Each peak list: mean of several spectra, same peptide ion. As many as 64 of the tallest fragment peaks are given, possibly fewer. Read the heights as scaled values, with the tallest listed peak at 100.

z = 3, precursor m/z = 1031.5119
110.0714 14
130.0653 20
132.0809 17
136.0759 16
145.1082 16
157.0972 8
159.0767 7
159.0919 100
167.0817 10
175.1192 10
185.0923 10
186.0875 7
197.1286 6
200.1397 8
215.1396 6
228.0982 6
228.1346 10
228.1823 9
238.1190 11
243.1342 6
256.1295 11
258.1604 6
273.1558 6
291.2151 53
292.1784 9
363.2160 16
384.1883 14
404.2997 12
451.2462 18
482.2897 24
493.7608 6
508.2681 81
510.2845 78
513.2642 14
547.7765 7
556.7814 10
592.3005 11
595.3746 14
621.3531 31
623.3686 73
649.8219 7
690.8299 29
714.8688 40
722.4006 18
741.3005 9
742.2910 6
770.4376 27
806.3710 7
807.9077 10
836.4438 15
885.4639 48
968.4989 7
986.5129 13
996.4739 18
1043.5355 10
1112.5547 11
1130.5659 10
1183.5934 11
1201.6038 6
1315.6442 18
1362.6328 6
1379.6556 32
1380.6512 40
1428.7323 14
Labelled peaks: 159.0919 imm(W), 508.2681 y3, 510.2845 b3, 623.3686 b4, 291.2151 y1, 885.4639 b6, 1380.6512 y11 isotope, 1379.6556 y11, 621.3531 y4, 770.4376 b5, 482.2897 a3, 722.4006 y5, 451.2462 y2, 996.4739 y7, 1315.6442 b11, 363.2160 b2, 145.1082 intact tag, 836.4438 y6, 1428.7323 b12, 384.1883 internal PSAQ, 595.3746 a4, 986.5129 b7, 256.1295 internal PSA, 1112.5547 b9-18, 1183.5934 b10-18, 238.1190 internal PSA-18, 1130.5659 b9, 185.0923 internal PS, 167.0817 internal PS-18, 228.1346 internal NL, 1043.5355 b8, 292.1784 b1, 200.1397 internal NL-28, 157.0972 internal PS-28, 968.4989 b7-18, 159.0767 internal TG, 186.0875 internal AN, 1362.6328 y11-17, 215.1396 internal TI, 1201.6038 b10, 197.1286 internal VP
Proposed peptides: {"[+144.1021]-FAFIFDTGSANLWVPSAQC[+57.0215]NTIGC[+57.0215]K[+144.1021]": "99%"}
Intensity explained: 77%
Species: Plasmodium falciparum

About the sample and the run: The sample was sourced from Plasmodium falciparum. Note that fragmentation was by HCD.